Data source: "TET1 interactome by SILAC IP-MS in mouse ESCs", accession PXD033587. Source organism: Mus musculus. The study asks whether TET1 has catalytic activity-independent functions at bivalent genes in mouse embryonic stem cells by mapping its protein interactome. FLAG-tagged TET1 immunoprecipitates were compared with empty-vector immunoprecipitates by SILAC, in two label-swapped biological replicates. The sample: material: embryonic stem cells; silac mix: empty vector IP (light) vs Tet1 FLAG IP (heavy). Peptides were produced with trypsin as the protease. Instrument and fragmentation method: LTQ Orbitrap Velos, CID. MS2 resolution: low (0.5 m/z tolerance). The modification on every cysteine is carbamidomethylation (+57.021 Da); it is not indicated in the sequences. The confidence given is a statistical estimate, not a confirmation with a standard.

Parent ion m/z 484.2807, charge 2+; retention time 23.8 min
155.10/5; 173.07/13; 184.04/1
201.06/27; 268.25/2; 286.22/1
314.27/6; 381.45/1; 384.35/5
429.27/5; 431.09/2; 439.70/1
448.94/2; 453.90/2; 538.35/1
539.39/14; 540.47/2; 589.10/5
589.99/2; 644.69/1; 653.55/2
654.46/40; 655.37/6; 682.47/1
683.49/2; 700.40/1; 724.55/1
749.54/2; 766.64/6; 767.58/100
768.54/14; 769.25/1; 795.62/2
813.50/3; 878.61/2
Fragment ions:
155.10	y1 +K[+8.0142]
268.25	y2 +L
539.39	y5 +GTI
654.46	y6 +D
767.58	y7 +L
384.35	y7++
201.06	b2 +AE
314.27	b3 +L
429.27	b4 +D
700.40	b7 +GTI
813.50	b8 +L
749.54	y7-H2O
795.62	b8-H2O
173.07	a2
540.47	y5 M+1
655.37	y6 M+1
768.54	y7 M+1
Match: AELDGTILK[+8.0142] [0.99]
Chemical formula: C36[13C]6H74N8[15N]2O15
Monoisotopic mass: 966.5477 Da
Share of listed intensity explained: 87%
Bond coverage: 5 of 8
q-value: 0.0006
Order not shown by the fragments: A1-E2, G5-I7